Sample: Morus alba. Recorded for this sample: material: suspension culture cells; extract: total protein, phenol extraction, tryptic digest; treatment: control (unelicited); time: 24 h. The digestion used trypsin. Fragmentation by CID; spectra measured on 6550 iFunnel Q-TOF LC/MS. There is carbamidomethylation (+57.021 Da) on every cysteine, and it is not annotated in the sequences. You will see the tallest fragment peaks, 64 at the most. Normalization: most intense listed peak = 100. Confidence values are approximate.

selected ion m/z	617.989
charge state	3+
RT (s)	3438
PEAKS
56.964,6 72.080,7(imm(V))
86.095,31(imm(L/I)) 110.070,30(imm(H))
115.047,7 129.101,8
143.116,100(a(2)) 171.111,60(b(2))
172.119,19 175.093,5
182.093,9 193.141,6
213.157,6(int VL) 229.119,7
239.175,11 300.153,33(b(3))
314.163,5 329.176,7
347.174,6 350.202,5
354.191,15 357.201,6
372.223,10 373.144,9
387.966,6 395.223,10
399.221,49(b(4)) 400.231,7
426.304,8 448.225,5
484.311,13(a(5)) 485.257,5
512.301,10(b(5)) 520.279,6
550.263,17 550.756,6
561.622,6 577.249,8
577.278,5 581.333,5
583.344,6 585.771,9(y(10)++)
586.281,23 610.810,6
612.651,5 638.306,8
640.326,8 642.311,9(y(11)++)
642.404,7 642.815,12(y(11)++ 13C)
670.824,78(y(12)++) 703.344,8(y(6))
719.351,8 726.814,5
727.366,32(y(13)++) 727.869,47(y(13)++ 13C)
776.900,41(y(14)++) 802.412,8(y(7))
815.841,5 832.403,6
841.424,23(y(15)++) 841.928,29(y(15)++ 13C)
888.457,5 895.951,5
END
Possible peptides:
1. GIEVLGLACHVSNAQQR (secure)
Intensity explained: 65% | Bond coverage: 8 of 16 | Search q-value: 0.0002 | Measured neutral mass: 1850.945 Da | Order taken from the database: G1-I2, A8-H10, S12-R17